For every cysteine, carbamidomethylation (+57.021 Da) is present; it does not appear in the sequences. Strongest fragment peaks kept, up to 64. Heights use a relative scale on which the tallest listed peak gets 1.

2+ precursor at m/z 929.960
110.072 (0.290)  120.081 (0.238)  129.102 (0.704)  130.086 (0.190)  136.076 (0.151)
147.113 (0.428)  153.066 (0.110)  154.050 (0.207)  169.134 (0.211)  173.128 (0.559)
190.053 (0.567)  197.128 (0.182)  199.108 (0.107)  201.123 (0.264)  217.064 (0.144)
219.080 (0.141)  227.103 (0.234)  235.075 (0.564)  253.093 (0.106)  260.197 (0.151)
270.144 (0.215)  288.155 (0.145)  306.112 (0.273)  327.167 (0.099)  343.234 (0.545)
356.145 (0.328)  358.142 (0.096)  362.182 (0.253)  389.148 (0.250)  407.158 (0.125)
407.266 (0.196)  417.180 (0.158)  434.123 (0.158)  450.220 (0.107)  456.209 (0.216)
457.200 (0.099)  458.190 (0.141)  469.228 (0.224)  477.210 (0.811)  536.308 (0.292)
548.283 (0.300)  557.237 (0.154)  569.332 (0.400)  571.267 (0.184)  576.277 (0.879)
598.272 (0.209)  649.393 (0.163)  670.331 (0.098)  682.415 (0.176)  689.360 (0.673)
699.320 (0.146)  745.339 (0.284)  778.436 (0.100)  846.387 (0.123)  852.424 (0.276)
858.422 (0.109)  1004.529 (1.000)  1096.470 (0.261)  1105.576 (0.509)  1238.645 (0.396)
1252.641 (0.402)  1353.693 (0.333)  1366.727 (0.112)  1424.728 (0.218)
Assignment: SISM[Oxidation]ATFTPEEIEFIK
Conf.: 99%
Mods: oxidation on M4
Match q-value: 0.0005
Assignments: 147.11 y1, 260.20 y2, 407.27 y3, 536.31 y4, 649.39 y5, 778.44 y6, 1004.53 y8, 1105.58 y9, 1252.64 y10, 1353.69 y11, 1424.73 y12, 201.12 b2, 288.16 b3, 129.10 y1-H2O, 130.09 y1-NH3, 270.14 b3-H2O, 417.18 b4-H2O, 173.13 a2, 306.11 internal SM[Oxidation]A, 356.15 internal PEE, 407.16 internal SM[Oxidation]AT, 469.23 internal PEEI, 598.27 internal PEEIE, 745.34 internal PEEIEF, 120.08 imm(F)

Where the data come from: Species listed for the study: Spodoptera frugiperda and Trichoplusia ni. Sample details: strain: Sf21; material: cells; extract: tryptic peptides, high pH reversed-phase prefractionated; method: MaxQuant Andromeda peak list, HCD FTMS. The peptides come from proteins digested with trypsin. Charge deconvolution was applied to those fragments whose charge was readable.